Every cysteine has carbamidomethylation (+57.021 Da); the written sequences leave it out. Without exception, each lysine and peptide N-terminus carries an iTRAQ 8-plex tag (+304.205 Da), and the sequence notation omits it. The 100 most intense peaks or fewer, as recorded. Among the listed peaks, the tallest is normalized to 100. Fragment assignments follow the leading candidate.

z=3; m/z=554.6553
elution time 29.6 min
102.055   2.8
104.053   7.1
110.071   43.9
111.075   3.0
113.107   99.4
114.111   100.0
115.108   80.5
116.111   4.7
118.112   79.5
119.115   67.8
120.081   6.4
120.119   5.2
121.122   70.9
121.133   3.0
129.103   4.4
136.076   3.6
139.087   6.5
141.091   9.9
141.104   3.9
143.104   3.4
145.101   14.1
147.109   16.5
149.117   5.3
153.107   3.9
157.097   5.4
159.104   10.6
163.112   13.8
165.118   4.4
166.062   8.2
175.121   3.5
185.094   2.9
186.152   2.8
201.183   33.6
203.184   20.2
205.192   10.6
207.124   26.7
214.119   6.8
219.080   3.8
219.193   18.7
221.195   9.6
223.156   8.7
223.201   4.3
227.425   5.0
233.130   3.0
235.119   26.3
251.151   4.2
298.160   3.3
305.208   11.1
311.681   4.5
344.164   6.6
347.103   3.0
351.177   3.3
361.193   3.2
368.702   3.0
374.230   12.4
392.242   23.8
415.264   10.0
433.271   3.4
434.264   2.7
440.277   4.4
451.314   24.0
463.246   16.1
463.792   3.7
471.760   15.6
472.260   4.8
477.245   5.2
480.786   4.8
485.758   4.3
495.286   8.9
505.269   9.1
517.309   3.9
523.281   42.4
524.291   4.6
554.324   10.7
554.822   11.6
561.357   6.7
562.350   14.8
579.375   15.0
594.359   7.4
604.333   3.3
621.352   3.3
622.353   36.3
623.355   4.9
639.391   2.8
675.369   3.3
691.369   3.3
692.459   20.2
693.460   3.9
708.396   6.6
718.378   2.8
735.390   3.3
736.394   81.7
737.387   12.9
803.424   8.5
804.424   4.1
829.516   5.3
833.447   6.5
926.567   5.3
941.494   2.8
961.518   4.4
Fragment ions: 451.314 (y1+); 579.375 (y2+); 692.459 (y3+); 829.516 (y4+); 415.264 (y4++); 926.567 (y5+); 463.792 (y5++); 392.242 (b1+); 523.281 (b2+); 622.353 (b3+); 736.394 (b4+); 833.447 (b5+); 485.758 (b6++); 562.350 (y2-NH3+); 505.269 (b2-H2O+); 604.333 (b3-H2O+); 718.378 (b4-H2O+); 477.245 (b6-NH3++); 495.286 (a2+); 594.359 (a3+); 708.396 (a4+); 207.124 (PH-CO internal); 214.119 (VN internal); 223.156 (HI-CO internal); 235.119 (PH internal); 251.151 (HI internal); 104.053 (imm(M)); 110.071 (imm(H)); 113.107 (reporter ion); 114.111 (reporter ion); 115.108 (reporter ion); 116.111 (reporter ion); 118.112 (reporter ion); 119.115 (reporter ion); 120.119 (reporter ion); 121.122 (reporter ion); 111.075 (imm(H) iso1); 623.355 (b3+ iso1); 693.460 (y3+ iso1)
Candidate peptides:
1) SMVNPHIQK - 0.99
Modifications: only the fixed ones
Cleavages seen: 8 of 8
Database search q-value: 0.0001

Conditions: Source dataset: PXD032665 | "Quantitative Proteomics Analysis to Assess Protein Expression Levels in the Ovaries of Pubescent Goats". Sample species: Capra hircus. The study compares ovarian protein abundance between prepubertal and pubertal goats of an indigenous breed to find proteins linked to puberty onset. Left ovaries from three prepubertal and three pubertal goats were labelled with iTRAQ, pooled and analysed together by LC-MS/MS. Experimental condition: strain: Anhui white goat; material: ovary; itraq mix: prepubertal and pubertal ovaries. The proteins underwent trypsin digestion. Spectra were acquired on Q Exactive HF.